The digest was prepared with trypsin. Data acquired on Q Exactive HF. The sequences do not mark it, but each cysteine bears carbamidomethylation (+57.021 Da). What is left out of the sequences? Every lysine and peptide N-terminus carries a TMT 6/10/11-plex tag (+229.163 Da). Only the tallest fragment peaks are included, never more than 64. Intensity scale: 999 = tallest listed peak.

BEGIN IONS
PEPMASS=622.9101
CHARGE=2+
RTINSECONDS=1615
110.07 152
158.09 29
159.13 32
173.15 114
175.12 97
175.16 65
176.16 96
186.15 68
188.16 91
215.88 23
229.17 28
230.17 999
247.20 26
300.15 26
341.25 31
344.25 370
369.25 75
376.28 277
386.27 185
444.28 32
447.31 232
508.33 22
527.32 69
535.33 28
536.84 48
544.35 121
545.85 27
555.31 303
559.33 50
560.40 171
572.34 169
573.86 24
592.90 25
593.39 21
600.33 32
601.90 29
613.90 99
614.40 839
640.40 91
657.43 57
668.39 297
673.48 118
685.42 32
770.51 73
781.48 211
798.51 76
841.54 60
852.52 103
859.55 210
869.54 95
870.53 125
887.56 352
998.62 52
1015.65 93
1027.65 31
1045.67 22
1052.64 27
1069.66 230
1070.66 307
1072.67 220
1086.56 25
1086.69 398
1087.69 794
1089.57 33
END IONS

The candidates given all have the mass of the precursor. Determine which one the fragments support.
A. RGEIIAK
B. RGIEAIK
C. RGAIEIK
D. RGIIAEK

A, that is, RGEIIAK. Match counts for b and y ions: 10 for A, 6 for B, 4 for C and 4 for D.

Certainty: 98%
Fragment annotation:
tag ion	230.17
precursor-17^2	614.40
b(3)-17	555.31
b(4)-17	668.39
y(1)	376.28
y(2)	447.31
b(5)-17	781.48
y(6)	859.55
b(1)	386.27
y(3)	560.40
b(3)	572.34
a(3)	544.35
y(4)	673.48
b(6)-17	852.52
precursor-18^2	613.90
b(6)	869.54
b(5)	798.51
a(5)	770.51
a(6)	841.54
a(4)	657.43
b(4)	685.42
internal-GEI	300.15